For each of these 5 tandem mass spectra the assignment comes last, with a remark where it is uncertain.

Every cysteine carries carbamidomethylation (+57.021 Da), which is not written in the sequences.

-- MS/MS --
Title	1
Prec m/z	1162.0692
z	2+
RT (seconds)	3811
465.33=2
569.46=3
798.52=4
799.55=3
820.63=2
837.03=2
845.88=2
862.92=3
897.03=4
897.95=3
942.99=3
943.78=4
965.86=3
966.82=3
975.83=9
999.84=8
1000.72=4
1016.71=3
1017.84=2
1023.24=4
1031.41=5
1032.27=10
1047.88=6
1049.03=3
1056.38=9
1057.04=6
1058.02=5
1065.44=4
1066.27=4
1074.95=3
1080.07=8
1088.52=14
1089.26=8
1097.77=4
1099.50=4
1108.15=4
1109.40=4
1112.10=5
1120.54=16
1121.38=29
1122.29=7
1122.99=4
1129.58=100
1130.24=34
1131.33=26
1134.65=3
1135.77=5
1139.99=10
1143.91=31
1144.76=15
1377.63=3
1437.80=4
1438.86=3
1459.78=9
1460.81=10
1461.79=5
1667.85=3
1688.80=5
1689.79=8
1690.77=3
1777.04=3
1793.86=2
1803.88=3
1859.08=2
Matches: {"IITHPNFNGNTLDNDIM[Oxidation]LIK and an aluminium ion in place of three protons (+23.958 Da), position not fixed by the fragments": 0.40}
Neutral mass: 2322.124 Da
Assignments: 975.83 b17^2+, 1803.88 b16, 465.33 b4

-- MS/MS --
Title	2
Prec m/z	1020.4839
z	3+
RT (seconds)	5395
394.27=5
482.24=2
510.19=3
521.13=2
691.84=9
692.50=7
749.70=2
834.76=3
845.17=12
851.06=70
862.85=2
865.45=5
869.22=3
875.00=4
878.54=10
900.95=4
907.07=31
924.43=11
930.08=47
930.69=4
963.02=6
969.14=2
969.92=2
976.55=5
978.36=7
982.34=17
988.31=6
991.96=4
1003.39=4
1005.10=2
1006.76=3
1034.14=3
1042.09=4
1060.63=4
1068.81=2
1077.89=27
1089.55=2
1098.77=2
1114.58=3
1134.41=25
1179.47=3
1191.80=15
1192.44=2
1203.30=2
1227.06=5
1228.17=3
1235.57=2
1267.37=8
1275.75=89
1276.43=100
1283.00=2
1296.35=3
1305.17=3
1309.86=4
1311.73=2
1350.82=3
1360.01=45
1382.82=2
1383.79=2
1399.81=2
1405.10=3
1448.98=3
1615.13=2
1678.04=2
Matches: {"SSS[Phospho]PAPADIAQTVQEDLRTFSWASVTSK": 0.55, "S[Phospho]SSPAPADIAQTVQEDLRTFSWASVTSK": 0.20, "SS[Phospho]SPAPADIAQTVQEDLRTFSWASVTSK": 0.10}
Localization is not certain.
Species: Homo sapiens
Neutral mass: 3058.430 Da
Assignments for the first candidate: 1275.75 y23^2+, 851.06 y23^3+, 930.08 y26-H3PO4^3+, 1360.01 y25^2+, 907.07 y25^3+, 1077.89 y19^2+, 1134.41 y20^2+, 1191.80 y21^2+, 845.17 y23-H2O^3+ or y23-NH3^3+, 691.84 y12^2+, 1227.06 y22^2+, 865.45 y8, 1042.09 y18^2+, 510.19 b5, 521.13 y5, 1382.82 y12, 1383.79 y12 13C

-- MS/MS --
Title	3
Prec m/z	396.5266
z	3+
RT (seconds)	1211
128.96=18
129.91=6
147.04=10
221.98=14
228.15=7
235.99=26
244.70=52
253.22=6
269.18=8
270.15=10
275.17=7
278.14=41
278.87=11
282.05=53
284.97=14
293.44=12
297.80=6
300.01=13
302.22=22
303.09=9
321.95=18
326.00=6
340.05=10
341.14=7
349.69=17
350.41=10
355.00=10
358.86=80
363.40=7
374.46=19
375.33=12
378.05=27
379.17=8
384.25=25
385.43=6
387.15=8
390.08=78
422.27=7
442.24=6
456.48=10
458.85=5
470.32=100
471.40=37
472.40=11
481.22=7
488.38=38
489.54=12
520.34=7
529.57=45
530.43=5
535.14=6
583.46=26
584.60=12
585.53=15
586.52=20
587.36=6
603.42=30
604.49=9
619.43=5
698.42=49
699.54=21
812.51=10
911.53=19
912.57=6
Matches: {"ELKTMEERK plus an aluminium ion in place of three protons (+23.958 Da), site not determined": 0.60, "PNQMLDWQR": 0.05}
Different peptides fit this precursor.
Neutral mass: 1186.558 Da
Assignments for the first candidate: 358.86 y5^2+, 529.57 y8^2+, 603.42 b5, 302.22 b5^2+, 293.44 y4^2+ or b5-H2O^2+, 147.04 y1, 604.49 b5 13C

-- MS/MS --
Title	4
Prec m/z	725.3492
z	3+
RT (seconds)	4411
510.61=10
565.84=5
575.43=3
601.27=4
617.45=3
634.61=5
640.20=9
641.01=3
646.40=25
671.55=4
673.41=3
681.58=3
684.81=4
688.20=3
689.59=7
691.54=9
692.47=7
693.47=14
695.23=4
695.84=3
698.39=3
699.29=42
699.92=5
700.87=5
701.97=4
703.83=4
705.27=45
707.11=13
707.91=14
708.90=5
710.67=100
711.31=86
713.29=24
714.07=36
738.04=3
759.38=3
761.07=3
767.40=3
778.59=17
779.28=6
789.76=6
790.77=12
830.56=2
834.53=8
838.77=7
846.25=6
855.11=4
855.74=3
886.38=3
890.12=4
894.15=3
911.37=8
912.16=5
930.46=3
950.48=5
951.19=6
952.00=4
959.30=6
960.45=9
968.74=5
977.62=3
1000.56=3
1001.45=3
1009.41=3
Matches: {"THNLEPYFESFINNLRR, carrying an aluminium ion in place of three protons (+23.958 Da) at an undetermined site": 0.35}
Neutral mass: 2173.026 Da
Assignments: 646.40 y15^3+, 790.77 y12^2+, 510.61 y8^2+

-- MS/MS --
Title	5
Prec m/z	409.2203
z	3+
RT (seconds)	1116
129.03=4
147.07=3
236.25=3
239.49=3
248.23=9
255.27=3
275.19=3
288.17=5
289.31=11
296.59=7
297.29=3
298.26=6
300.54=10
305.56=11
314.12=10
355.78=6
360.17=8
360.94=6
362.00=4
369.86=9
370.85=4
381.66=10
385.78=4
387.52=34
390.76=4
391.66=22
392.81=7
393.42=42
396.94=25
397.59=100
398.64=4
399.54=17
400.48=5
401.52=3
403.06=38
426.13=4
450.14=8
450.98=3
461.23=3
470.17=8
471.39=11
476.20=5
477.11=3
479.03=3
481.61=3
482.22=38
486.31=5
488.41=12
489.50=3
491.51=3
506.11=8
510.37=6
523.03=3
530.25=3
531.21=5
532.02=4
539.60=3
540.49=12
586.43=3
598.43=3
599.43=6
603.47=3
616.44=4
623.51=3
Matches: {"LRSEIDNVKK with an aluminium ion in place of three protons (+23.958 Da) (unlocalised)": 0.90}
Species: Homo sapiens
Neutral mass: 1224.639 Da
Assignments: 488.41 y4, 540.49 b9^2+, 471.39 y4-NH3, 300.54 b5^2+, 314.12 y5^2+, 369.86 b6^2+, 599.43 b5, 486.31 b4, 489.50 y4 13C, 147.07 y1, 275.19 y2

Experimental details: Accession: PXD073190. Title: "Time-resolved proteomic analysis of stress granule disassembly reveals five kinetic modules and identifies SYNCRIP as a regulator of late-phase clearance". Organism: Homo sapiens. Halo-FLAG-G3BP1 HEK293T cells were stressed with arsenite (300 µM, 30 min) and UV-crosslinked with the VL1 ligand during recovery. Stress granule cores were isolated by centrifugation and anti-FLAG IP, then analysed by label-free nanoLC-MS/MS on an LTQ Orbitrap. Sample conditions: strain: HEK293T; material: stress granule cores (cells); genotype: Halo-FLAG-G3BP1 expression; treatment: sodium arsenite stress then recovery, VL1 UV crosslinking; dose: 300 µM arsenite, 30 min; extract: anti-FLAG immunoprecipitation of G3BP1-proximal proteins. The peptides come from proteins digested with trypsin. How were the spectra acquired? On LTQ Orbitrap, using CID. Low-resolution MS/MS; allow 0.5 m/z on fragment masses.